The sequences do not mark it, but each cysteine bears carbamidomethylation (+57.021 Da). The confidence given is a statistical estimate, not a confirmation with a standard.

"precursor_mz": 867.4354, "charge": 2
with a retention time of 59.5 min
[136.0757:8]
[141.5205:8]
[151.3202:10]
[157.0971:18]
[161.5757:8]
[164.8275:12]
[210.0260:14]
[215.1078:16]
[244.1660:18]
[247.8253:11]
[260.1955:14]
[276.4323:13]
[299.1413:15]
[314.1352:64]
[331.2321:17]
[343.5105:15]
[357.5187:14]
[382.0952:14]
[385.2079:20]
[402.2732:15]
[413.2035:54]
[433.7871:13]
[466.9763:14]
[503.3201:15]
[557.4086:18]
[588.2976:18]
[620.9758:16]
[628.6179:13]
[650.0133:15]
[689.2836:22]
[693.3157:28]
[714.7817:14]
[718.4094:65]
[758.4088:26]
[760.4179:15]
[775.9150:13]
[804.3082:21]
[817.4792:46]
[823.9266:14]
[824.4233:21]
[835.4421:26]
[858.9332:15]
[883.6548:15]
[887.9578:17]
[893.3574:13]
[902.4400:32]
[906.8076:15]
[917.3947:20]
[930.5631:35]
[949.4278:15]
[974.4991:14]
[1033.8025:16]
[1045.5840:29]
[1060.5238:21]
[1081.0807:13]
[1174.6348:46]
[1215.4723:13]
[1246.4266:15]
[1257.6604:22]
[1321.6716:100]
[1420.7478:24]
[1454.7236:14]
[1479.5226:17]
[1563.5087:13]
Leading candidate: SPEVM[+15.9949]EDIVSQTAAIK - very high, 99%
Modifications: oxidation on M5; Chemical formula: C73H124N18O28S; Calculated mass: 1732.8553 Da; Error: +0.5 ppm; Explained intensity: 52%; Backbone bonds with an ion: 12 of 15; Protein: 3-dehydroquinate synthase (aroB, Q3ZZN1); Protein's organism: Dehalococcoides mccartyi; Order not shown by the fragments: P2-E3, S10-Q11, I15-K16
Explained peaks:
[136.0757:8] [?]
[141.5205:8] [?]
[151.3202:10] [?]
[157.0971:18] [a2]
[161.5757:8] [?]
[164.8275:12] [?]
[210.0260:14] [?]
[215.1078:16] [?]
[244.1660:18] [?]
[247.8253:11] [?]
[260.1955:14] [y2]
[276.4323:13] [?]
[299.1413:15] [?]
[314.1352:64] [b3]
[331.2321:17] [y3]
[343.5105:15] [?]
[357.5187:14] [?]
[382.0952:14] [?]
[385.2079:20] [a4]
[402.2732:15] [y4]
[413.2035:54] [b4]
[433.7871:13] [?]
[466.9763:14] [?]
[503.3201:15] [y5]
[557.4086:18] [?]
[588.2976:18] [?]
[620.9758:16] [?]
[628.6179:13] [?]
[650.0133:15] [?]
[689.2836:22] [b6]
[693.3157:28] [?]
[714.7817:14] [?]
[718.4094:65] [y7]
[758.4088:26] [?]
[760.4179:15] [?]
[775.9150:13] [?]
[804.3082:21] [b7]
[817.4792:46] [y8]
[823.9266:14] [y15^2]
[824.4233:21] [y15^2 iso1]
[835.4421:26] [precursor-CH4SO^2]
[858.9332:15] [precursor-NH3^2]
[883.6548:15] [?]
[887.9578:17] [?]
[893.3574:13] [?]
[902.4400:32] [?]
[906.8076:15] [?]
[917.3947:20] [b8]
[930.5631:35] [y9]
[949.4278:15] [?]
[974.4991:14] [?]
[1033.8025:16] [?]
[1045.5840:29] [y10]
[1060.5238:21] [?]
[1081.0807:13] [?]
[1174.6348:46] [y11]
[1215.4723:13] [?]
[1246.4266:15] [?]
[1257.6604:22] [?]
[1321.6716:100] [y12]
[1420.7478:24] [y13]
[1454.7236:14] [?]
[1479.5226:17] [?]
[1563.5087:13] [?]

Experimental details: The sample under study is from Dehalococcoides mccartyi CBDB1. Conditions of this sample: strain: CBDB1; material: cells; medium: carbonate-buffered synthetic medium with acetate, hydrogen and 1,2,3-trichlorobenzene. Digestion: trypsin.